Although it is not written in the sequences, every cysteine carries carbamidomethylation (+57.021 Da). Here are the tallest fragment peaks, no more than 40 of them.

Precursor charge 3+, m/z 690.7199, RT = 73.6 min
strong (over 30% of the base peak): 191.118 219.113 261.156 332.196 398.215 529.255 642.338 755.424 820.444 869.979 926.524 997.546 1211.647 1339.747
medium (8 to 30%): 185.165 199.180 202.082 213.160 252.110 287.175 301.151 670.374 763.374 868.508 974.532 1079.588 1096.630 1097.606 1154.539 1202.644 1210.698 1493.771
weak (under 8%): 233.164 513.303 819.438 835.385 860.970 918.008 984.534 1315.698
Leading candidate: AFLVSNVKDVELLLMHNK - 0.99
Elemental formula: C94H156N24O26S
Bond coverage: 13 of 17
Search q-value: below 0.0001
Organism: Sordaria macrospora
Marked peaks: {"y2": 261.156, "y3": 398.215, "y4": 529.255, "y5": 642.338, "y6": 755.424, "y7": 868.508, "y8": 997.546, "y10": 1211.647, "y11": 1339.747, "y11++": 670.374, "y14++": 820.444, "y15++": 869.979, "y16++": 926.524, "b2": 219.113, "b3": 332.196, "b9": 974.532, "b11": 1202.644, "y9-NH3": 1079.588, "y15-H2O++": 860.970, "y16-NH3++": 918.008, "a2": 191.118, "int LV-CO": 185.165, "int SN": 202.082, "int LV": 213.160, "int HN": 252.110, "int VSN": 301.151}

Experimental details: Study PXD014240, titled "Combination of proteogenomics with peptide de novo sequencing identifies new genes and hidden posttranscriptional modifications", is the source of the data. The material is from Sordaria macrospora. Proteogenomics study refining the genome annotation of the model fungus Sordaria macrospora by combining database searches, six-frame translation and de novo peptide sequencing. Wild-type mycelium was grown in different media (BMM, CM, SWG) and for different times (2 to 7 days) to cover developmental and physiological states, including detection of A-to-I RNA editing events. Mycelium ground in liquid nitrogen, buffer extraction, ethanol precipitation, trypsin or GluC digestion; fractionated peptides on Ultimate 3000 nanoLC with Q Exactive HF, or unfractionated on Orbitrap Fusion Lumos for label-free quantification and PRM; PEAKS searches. Experimental condition: strain: R19027 (wild type); genotype: wild type; genome: PRJNA391581; material: mycelium; time: 7 days; medium: BMM liquid medium; method: trypsin digestion, pH 8. Digestion enzyme: trypsin.